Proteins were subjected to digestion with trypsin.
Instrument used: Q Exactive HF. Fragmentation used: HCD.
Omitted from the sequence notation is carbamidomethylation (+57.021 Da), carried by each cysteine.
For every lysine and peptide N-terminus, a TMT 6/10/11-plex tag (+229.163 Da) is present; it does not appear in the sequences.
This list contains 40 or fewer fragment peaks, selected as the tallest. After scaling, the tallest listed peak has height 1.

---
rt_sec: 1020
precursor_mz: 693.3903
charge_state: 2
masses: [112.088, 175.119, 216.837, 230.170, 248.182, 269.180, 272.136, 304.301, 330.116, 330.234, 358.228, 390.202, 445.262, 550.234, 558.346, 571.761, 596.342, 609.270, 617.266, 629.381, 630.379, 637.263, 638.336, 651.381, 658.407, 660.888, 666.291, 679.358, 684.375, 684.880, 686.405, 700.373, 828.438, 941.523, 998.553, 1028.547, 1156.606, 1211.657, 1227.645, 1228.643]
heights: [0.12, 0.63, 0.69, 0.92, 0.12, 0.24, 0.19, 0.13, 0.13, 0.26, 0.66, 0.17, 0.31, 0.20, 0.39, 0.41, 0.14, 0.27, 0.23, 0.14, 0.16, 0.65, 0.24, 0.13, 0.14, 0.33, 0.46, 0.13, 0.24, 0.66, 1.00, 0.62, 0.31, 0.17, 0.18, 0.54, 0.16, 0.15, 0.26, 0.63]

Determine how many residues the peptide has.
Length: 11 residues.

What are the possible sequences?
* QSIQPGSAVNR (99%)

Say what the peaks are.
immonium R-NH3 112.088, y_1 175.119, intact tag 230.170, y_2-NH3 272.136, a_1 330.234, b_1 358.228, b_2 445.262, b_3 558.346, a_4 658.407, parent-H2O 2+ 684.375, parent-NH3 2+ 684.880, b_4 686.405, y_7 700.373, y_8 828.438, y_9 941.523, b_8 998.553, y_10 1028.547, b_10 1211.657

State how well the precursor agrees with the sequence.
Error +2.5 ppm vs. calculated m/z 693.3886.

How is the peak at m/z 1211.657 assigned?
m/z 1211.657 is identified as b_10, representing the first 10 residues (QSIQPGSAVN), charge 1+.

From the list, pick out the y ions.
y1, y7, y8, y9 and y10.

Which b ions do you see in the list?
b1, b2, b3, b4, b8 and b10.